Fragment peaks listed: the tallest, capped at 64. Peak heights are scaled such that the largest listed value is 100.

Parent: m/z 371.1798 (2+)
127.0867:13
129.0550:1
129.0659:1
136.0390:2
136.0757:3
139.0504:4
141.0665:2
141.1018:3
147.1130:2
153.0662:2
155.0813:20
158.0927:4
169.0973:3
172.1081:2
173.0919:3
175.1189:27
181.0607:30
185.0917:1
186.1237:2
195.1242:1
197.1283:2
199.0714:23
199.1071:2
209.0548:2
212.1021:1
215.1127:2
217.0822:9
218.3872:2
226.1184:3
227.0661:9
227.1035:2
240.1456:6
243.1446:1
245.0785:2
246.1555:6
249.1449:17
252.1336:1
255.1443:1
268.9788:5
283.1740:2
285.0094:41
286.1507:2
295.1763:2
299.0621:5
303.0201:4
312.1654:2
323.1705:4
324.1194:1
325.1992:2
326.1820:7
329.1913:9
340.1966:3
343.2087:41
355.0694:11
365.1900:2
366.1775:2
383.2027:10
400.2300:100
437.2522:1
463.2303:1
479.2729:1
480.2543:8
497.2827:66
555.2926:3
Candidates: {"EDPGPAR": "99%"}
Formula: C30H48N10O12
Theoretical neutral mass: 740.3453 Da
Backbone bonds with an ion: 5 of 6
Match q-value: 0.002
Order taken from the database: E1-D2
Assignments:
127.0867:13 (internal PG-CO)
129.0550:1 (unassigned)
129.0659:1 (unassigned)
136.0390:2 (unassigned)
136.0757:3 (unassigned)
139.0504:4 (unassigned)
141.0665:2 (unassigned)
141.1018:3 (internal PA-CO)
147.1130:2 (unassigned)
153.0662:2 (unassigned)
155.0813:20 (internal PG)
158.0927:4 (y1-NH3)
169.0973:3 (internal PA)
172.1081:2 (unassigned)
173.0919:3 (unassigned)
175.1189:27 (y1)
181.0607:30 (unassigned)
185.0917:1 (unassigned)
186.1237:2 (unassigned)
195.1242:1 (unassigned)
197.1283:2 (unassigned)
199.0714:23 (unassigned)
199.1071:2 (unassigned)
209.0548:2 (unassigned)
212.1021:1 (unassigned)
215.1127:2 (unassigned)
217.0822:9 (a2)
218.3872:2 (unassigned)
226.1184:3 (internal GPA)
227.0661:9 (b2-H2O)
227.1035:2 (unassigned)
240.1456:6 (unassigned)
243.1446:1 (unassigned)
245.0785:2 (b2)
246.1555:6 (y2)
249.1449:17 (y5++)
252.1336:1 (internal PGP)
255.1443:1 (unassigned)
268.9788:5 (unassigned)
283.1740:2 (unassigned)
285.0094:41 (unassigned)
286.1507:2 (unassigned)
295.1763:2 (unassigned)
299.0621:5 (unassigned)
303.0201:4 (unassigned)
312.1654:2 (unassigned)
323.1705:4 (internal PGPA)
324.1194:1 (b3-H2O)
325.1992:2 (y3-H2O)
326.1820:7 (y3-NH3)
329.1913:9 (unassigned)
340.1966:3 (unassigned)
343.2087:41 (y3)
355.0694:11 (unassigned)
365.1900:2 (unassigned)
366.1775:2 (unassigned)
383.2027:10 (y4-NH3)
400.2300:100 (y4)
437.2522:1 (unassigned)
463.2303:1 (unassigned)
479.2729:1 (unassigned)
480.2543:8 (y5-NH3)
497.2827:66 (y5)
555.2926:3 (unassigned)

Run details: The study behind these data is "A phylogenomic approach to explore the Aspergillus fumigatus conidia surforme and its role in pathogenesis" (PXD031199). The sample: material: conidial surface peptides (trypsin shaving); medium: potato dextrose agar. Enzymatic digestion was performed using trypsin. Which instrument? Q Exactive HF.